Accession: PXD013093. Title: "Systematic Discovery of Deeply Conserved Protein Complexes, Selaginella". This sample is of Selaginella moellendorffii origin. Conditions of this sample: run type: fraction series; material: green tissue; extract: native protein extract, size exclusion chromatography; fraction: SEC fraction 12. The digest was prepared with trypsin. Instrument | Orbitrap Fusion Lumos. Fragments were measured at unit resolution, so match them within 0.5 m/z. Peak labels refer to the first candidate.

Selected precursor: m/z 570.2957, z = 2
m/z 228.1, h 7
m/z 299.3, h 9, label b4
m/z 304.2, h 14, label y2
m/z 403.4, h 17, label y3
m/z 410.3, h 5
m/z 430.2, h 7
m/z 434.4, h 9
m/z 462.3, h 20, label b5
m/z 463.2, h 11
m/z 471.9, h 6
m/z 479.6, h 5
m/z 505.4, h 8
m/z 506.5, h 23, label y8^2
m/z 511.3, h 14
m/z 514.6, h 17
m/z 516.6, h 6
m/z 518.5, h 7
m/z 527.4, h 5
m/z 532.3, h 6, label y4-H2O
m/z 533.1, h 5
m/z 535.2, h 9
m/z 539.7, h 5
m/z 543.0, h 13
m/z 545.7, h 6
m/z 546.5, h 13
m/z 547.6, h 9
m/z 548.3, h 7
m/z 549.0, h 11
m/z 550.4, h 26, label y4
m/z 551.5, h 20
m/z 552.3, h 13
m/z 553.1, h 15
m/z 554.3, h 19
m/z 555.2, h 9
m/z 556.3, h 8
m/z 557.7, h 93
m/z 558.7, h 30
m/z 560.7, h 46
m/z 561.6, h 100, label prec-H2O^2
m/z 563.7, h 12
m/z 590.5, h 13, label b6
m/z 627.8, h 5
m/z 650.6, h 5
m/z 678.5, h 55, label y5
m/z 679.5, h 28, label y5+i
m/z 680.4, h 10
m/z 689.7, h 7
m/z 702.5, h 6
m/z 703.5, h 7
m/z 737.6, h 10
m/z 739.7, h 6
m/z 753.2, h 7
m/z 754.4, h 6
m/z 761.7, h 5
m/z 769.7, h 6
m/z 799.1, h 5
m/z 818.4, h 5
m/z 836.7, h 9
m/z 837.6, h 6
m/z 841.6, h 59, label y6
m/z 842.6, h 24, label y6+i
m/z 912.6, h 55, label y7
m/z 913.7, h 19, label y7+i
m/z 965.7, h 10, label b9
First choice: AGVAYQFVER, 0.99
Molecular formula: C52H78N14O15; Precursor mass error: -0.2 ppm; Cleavages seen: 8 of 9; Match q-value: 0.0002; Protein's organism: Selaginella moellendorffii; Measured neutral mass: 1138.577 Da; Stretches of unproven order: A1-G2